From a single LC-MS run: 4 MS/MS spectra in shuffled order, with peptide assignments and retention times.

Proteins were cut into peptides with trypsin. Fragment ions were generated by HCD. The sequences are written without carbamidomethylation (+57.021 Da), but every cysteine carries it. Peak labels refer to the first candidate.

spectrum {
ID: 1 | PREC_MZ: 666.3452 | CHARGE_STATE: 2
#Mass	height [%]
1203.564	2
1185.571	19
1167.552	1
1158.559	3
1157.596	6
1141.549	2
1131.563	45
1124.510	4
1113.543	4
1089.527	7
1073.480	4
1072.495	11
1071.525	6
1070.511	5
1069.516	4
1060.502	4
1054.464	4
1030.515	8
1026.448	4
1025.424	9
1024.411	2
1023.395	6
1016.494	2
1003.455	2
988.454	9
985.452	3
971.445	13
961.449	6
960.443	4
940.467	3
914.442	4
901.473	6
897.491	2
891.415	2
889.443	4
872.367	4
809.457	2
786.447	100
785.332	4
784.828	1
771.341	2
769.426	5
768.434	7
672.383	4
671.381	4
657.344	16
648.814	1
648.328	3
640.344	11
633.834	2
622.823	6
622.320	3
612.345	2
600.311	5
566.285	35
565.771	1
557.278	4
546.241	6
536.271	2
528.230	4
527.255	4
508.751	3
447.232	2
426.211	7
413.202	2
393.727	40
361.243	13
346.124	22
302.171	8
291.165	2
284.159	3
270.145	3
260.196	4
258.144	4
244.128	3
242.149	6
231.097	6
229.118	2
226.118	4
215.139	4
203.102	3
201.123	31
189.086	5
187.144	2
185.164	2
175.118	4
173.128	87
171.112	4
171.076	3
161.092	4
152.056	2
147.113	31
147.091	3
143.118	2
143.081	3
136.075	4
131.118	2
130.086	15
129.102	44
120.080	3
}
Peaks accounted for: y1 +K 147.113; y2 +L 260.196; y3 +T 361.243; y7 786.447; y7^2+ 393.727; y8 +D 901.473; y9 +E 1030.515; y10 +T 1131.563; y10^2+ 566.285; y11^2+ +I 622.823; b2 +SI 201.123; b3 +T 302.171; b5 +ED 546.241; b9 971.445; b10 +T 1072.495; b11 +L 1185.571; y1-H2O 129.102; y1-NH3 130.086; y6-H2O 671.381; y7-H2O 768.434; y7-NH3 769.426; y10-H2O 1113.543; y10-H2O^2+ 557.278; b3-H2O 284.159; b4-H2O 413.202; b5-H2O 528.230; a2 173.128; prec-H2O^2+ 657.344; int(IT-CO) 187.144; int(TE-CO) 203.102; int(IT) 215.139; int(TE) 231.097; int(TED) 346.124; int(DPRG) 426.211; int(PRGDT) 527.255; int(PRGDTL) 640.344
Best match: SITEDPRGDTLK, secure, 99%
Recorded at 14.2 min

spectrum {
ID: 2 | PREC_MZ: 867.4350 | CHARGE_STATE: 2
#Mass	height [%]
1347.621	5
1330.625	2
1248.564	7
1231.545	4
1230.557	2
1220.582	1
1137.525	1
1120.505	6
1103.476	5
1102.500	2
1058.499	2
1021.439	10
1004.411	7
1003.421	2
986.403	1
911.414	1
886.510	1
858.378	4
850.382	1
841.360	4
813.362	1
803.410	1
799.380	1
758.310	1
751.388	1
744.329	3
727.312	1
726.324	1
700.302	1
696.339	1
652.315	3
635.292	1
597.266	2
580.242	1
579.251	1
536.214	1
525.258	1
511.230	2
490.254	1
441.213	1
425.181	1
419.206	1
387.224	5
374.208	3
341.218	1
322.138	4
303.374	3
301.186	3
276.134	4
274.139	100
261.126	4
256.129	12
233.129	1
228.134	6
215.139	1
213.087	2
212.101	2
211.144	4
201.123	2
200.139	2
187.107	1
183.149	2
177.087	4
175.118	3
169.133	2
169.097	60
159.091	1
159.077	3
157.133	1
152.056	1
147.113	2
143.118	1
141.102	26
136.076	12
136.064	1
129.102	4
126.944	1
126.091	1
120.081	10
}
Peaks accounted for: y2 +AS 177.087; y3 +P 274.139; y4 +I 387.224; b2 +TG 159.077; b3 +Y 322.138; b5 +FQ 597.266; b6 +F 744.329; b7 +N 858.378; b8 +Y 1021.439; b9 +V 1120.505; b10 +Q 1248.564; b11 +V 1347.621; y3-H2O 256.129; b5-H2O 579.251; b5-NH3 580.242; b6-H2O 726.324; b6-NH3 727.312; b7-NH3 841.360; b8-H2O 1003.421; b8-NH3 1004.411; b9-H2O 1102.500; b9-NH3 1103.476; b10-H2O 1230.557; b10-NH3 1231.545; b11-NH3 1330.625; int(PA-CO) 141.102; int(PA) 169.097; int(IP-CO) 183.149; int(VQ-CO) 200.139; int(IP) 211.144; int(VQ) 228.134; int(FQ) 276.134; int(QVI) 341.218; int(FNY) 425.181; imm F 120.081; imm Y 136.076
Best match: TGYFQFNYVQVIPAS, secure, 99%
Recorded at 74.2 min

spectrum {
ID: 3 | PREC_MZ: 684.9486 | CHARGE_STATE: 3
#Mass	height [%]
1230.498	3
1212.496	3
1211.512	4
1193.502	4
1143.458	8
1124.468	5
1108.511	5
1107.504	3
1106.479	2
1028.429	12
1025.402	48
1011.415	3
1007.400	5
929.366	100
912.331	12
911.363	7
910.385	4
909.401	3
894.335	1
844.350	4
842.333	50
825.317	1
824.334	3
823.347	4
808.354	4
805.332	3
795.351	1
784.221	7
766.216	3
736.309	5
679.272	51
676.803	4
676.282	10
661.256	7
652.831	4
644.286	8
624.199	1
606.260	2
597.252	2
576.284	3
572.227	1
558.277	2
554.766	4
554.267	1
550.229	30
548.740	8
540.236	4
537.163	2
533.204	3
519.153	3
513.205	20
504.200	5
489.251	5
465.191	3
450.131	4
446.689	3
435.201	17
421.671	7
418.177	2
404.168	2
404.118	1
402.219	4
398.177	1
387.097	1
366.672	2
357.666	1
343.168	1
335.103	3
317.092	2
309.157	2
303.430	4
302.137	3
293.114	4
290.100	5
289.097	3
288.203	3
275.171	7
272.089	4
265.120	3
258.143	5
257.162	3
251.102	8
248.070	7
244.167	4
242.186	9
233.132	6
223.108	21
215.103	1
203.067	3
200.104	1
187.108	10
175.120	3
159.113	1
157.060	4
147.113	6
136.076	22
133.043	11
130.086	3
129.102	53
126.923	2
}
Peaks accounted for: y1 +K 147.113; y2 +Q 275.171; y3 +C 435.201; y4 +D 550.229; y5 +E 679.272; y6 +Y 842.333; y6^2+ 421.671; y7 +S 929.366; y7^2+ 465.191; y8 +V 1028.429; y9 +D 1143.458; y9^2+ 572.227; y10 +S 1230.498; b2 +LK 242.186; b3 +C 402.219; b4 +S 489.251; b5 +S 576.284; b6 +C 736.309; b7 +S 823.347; b8 +S 910.385; b9 +D 1025.402; b9^2+ 513.205; b10 +V 1124.468; b11 +S 1211.512; b11^2+ 606.260; y1-H2O 129.102; y1-NH3 130.086; y2-H2O 257.162; y2-NH3 258.143; y3-NH3 418.177; y4-NH3 533.204; y5-H2O 661.256; y6-H2O 824.334; y6-NH3 825.317; y7-H2O 911.363; y7-NH3 912.331; y8-NH3 1011.415; y10-H2O 1212.496; b5-H2O 558.277; b7-H2O 805.332; b8-H2O^2+ 446.689; b9-H2O 1007.400; b9-H2O^2+ 504.200; b10-H2O 1106.479; b11-H2O 1193.502; b11-H2O^2+ 597.252; a7 795.351; int(VS-CO) 159.113; int(VS) 187.108; int(SD) 203.067; int(DV) 215.103; int(SY-CO) 223.108; int(CS) 248.070; int(SY) 251.102; int(YE-CO) 265.120; int(SSD-H2O) 272.089; int(CQ) 289.097; int(SSD) 290.100; int(YE) 293.114; int(SDV) 302.137; int(CSS-H2O) 317.092; int(CSS) 335.103; int(CSSD) 450.131; imm C(cam) 133.043; imm Y 136.076
Best match: LKCSSCSSDVSYEDCQK, secure, 98%
Recorded at 8.0 min

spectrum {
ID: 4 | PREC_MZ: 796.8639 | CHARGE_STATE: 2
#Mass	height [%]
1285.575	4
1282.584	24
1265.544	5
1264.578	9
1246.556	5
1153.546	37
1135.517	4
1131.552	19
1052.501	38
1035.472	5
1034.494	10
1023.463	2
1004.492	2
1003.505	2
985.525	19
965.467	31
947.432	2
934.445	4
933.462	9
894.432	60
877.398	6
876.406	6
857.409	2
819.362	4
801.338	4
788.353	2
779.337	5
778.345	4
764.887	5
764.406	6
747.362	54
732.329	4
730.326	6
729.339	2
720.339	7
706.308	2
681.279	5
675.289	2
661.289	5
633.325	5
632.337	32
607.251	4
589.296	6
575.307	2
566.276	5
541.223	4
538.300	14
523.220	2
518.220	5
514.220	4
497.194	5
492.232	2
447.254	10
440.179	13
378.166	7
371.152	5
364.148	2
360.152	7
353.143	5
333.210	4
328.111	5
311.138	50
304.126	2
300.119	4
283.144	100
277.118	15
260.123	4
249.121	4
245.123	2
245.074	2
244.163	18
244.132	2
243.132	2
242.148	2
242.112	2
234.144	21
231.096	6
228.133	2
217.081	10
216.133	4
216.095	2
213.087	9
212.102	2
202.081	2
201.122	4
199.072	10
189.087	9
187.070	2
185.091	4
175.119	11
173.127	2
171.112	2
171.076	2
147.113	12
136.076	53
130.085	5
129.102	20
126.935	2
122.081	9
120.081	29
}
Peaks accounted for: y1 +K 147.113; y2 +S 234.144; y3 +V 333.210; y4 +N 447.254; y5 +Q 575.307; y6 +G 632.337; y7 +N[+0.9840] 747.362; y8 +F 894.432; y9 +A 965.467; y10 +S 1052.501; y11 +T 1153.546; y12 +E 1282.584; b2 +YF 311.138; b3 +E 440.179; b4 +T 541.223; y1-H2O 129.102; y1-NH3 130.085; y2-H2O 216.133; y7-NH3 730.326; y8-H2O 876.406; y8-NH3 877.398; y10-H2O 1034.494; y10-NH3 1035.472; y12-H2O 1264.578; y12-NH3 1265.544; b4-H2O 523.220; b6-H2O 681.279; a2 283.144; prec-NH3^2+ 788.353; int(TS-H2O) 171.076; int(TS) 189.087; int(ET-H2O) 213.087; int(ET) 231.096; int(TSA-H2O) 242.112; int(FE-CO) 249.121; int(TSA) 260.123; int(FE) 277.118; int(FET-H2O) 360.152; int(FET) 378.166; imm F 120.081; imm Y 136.076
Best match: YFETSAFN[+0.9840]GQNVSK, probable, 95%
Recorded at 32.3 min